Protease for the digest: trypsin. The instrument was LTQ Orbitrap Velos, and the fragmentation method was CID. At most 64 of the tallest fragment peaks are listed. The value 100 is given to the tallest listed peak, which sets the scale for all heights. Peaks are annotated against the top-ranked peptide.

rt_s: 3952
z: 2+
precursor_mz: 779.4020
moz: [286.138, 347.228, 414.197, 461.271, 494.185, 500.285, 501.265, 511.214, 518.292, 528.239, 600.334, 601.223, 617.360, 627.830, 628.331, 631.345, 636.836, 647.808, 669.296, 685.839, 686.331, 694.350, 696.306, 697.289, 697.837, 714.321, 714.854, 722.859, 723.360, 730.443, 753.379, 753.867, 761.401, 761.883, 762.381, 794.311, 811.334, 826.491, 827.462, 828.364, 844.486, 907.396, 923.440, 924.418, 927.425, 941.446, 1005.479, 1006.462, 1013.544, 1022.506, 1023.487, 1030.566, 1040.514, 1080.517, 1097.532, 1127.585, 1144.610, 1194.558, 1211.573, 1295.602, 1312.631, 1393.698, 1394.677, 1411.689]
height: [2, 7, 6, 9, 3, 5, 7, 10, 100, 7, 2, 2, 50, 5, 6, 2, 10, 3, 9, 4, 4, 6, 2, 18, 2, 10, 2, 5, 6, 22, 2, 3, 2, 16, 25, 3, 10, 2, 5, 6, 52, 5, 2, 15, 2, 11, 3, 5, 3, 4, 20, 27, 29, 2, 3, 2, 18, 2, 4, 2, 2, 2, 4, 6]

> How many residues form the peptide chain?
14 residues long.

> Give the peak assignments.
518.292	y5
844.486	y8
617.360	y6
1040.514	b9
1030.566	y9
730.443	y7
1023.487	b9-NH3
1144.610	y10
697.289	b6-NH3
924.418	b8-NH3
941.446	b8
811.334	b7-NH3
636.836	y11^2
511.214	b5-NH3
714.321	b6
461.271	y4
528.239	b5
501.265	y5-NH3
347.228	y3
414.197	b4
628.331	y11-NH3^2
694.350	y12^2
828.364	b7
1411.689	b13
723.360	y13^2 isotope
722.859	y13^2
627.830	y11-H2O^2
827.462	y8-NH3
500.285	y5-H2O
1394.677	b13-NH3
1022.506	b9-H2O
685.839	y12-NH3^2
1211.573	b11
1097.532	b10
1013.544	y9-NH3
1080.517	b10-NH3
600.334	y6-NH3
1312.631	b12
696.306	b6-H2O
923.440	b8-H2O
1127.585	y10-NH3
1295.602	b12-NH3
286.138	b3
1194.558	b11-NH3

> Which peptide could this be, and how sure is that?
1. IGDQNWNLVGNTVK (almost certain)